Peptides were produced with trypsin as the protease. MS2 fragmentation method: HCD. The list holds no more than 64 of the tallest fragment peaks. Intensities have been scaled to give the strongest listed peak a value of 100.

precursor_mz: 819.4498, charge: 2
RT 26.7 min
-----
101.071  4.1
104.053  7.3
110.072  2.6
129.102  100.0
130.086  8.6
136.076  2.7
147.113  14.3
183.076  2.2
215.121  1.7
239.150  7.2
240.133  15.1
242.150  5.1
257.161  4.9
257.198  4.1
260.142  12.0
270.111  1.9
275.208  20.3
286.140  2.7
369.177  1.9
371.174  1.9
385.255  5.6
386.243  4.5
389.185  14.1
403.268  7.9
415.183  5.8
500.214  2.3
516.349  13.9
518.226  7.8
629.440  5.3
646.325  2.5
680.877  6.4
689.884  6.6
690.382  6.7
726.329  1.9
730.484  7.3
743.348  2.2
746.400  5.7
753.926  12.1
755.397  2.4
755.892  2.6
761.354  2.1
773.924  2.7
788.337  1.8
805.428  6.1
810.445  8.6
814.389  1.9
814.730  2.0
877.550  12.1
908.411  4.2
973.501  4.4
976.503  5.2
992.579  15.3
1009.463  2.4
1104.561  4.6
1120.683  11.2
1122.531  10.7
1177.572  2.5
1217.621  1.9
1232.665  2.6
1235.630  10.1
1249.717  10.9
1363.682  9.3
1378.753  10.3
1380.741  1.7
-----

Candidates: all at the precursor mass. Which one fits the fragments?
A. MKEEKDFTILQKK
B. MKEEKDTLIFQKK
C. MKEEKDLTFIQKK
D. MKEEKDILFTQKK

MKEEKDFTILQKK, listed as A. Matched b and y ions: 24 for A, 18 for B, 20 for C and 18 for D.

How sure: 0.99
Peak annotations: 147.113 [y1], 275.208 [y2], 403.268 [y3], 516.349 [y4], 629.440 [y5], 730.484 [y6], 877.550 [y7], 992.579 [y8], 1120.683 [y9], 1249.717 [y10], 1378.753 [y11], 689.884 [y11^2+], 753.926 [y12^2+], 260.142 [b2], 389.185 [b3], 518.226 [b4], 646.325 [b5], 761.354 [b6], 908.411 [b7], 1009.463 [b8], 1122.531 [b9], 1235.630 [b10], 1363.682 [b11], 746.400 [b12^2+], 129.102 [y1-H2O], 130.086 [y1-NH3], 257.198 [y2-H2O], 385.255 [y3-H2O], 386.243 [y3-NH3], 1232.665 [y10-NH3], 680.877 [y11-H2O^2+], 371.174 [b3-H2O], 500.214 [b4-H2O], 743.348 [b6-H2O], 1217.621 [b10-H2O], 810.445 [prec-H2O^2+], 242.150 [int(LQ)], 257.161 [int(QK)], 101.071 [imm. Q], 104.053 [imm. M], 690.382 [y11^2+ isotope]